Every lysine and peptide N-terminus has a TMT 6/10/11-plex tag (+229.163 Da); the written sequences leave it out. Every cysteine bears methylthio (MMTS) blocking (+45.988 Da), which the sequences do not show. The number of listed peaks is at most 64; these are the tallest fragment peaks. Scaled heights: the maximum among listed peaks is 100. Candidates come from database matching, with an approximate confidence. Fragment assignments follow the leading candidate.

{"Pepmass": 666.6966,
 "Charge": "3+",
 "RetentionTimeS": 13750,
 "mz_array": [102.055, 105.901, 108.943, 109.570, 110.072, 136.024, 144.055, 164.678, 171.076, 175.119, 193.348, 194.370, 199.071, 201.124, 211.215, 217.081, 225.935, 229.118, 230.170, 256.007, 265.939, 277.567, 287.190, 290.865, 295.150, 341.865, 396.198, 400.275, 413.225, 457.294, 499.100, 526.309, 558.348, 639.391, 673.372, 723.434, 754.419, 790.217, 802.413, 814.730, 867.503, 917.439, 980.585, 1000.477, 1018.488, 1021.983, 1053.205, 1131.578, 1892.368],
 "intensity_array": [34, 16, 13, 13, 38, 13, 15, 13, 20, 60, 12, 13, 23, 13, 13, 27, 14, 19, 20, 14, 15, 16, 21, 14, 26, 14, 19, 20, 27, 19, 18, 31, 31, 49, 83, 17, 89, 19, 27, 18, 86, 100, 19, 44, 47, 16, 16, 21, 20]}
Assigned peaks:
y1 +R: 175.119
y3 +TH: 413.225
y4 +I: 526.309
y5 +I: 639.391
y6 +D: 754.419
y7 +I: 867.503
y8 +I: 980.585
b1 +G: 287.190
b2 +I: 400.275
b3 +G: 457.294
b4 +T: 558.348
b5 +D: 673.372
b6 +E: 802.413
b7 +D: 917.439
b8 +T: 1018.488
b9 +I: 1131.578
y2-NH3: 295.150
y3-NH3: 396.198
b8-H2O: 1000.477
internal-TD-H2O: 199.071
internal-ID-CO: 201.124
internal-TD: 217.081
internal-ID: 229.118
immonium E: 102.055
immonium H: 110.072
cleaved tag: 230.170
Suggested sequence: GIGTDEDTIIDIITHR
Conf.: secure, 99%
Elemental formula: C83[13C]4H145N22[15N]O30
Theoretical neutral mass: 1997.0632 Da
Mass error: +2.4 ppm
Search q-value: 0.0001
Protein: Annexin (ANXA6, G1SNS9)
Taxon: Oryctolagus cuniculus
Neutral mass: 1997.068 Da

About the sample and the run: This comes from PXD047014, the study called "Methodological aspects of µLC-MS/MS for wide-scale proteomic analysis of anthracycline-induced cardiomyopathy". Sample: Oryctolagus cuniculus. Recorded for this sample: strain: New Zealand White; material: left ventricular myocardium; tmt channels: daunorubicin-treated and saline control, 3 animals each. Proteolysis was carried out with trypsin. Which instrument and fragmentation? Q Exactive and HCD.